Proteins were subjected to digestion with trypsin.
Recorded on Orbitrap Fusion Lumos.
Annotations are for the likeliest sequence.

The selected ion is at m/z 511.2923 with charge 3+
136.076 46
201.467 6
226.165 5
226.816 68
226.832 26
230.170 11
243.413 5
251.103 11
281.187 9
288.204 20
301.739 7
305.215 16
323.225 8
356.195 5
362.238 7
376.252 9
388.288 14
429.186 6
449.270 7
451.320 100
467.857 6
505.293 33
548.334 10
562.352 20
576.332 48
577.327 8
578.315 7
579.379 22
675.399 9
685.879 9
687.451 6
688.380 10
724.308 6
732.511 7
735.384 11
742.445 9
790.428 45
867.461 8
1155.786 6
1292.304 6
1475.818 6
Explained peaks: 451.32 y1 +K(+304.21), 226.17 y1²⁺, 579.38 y2 +Q, 742.45 y3 +Y, 376.25 b1 +(+304.21)-A, 505.29 b2 +E, 576.33 b3 +A, 675.40 b4 +V, 790.43 b5 +D, 562.35 y2-NH3, 548.33 a3, 136.08 imm. Y, 305.22 intact tag
Likeliest peptide: (+304.21)-AEAVDYQK(+304.21)
Confidence: near certain
Modifications: a TMTpro tag on the N-terminus and a TMTpro tag on K8
Calculated mass: 1530.8539 Da
Precursor mass error: +0.8 ppm
Explained intensity: 55%
Backbone bonds with an ion: 7 of 7
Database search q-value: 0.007
Measured neutral mass: 1530.855 Da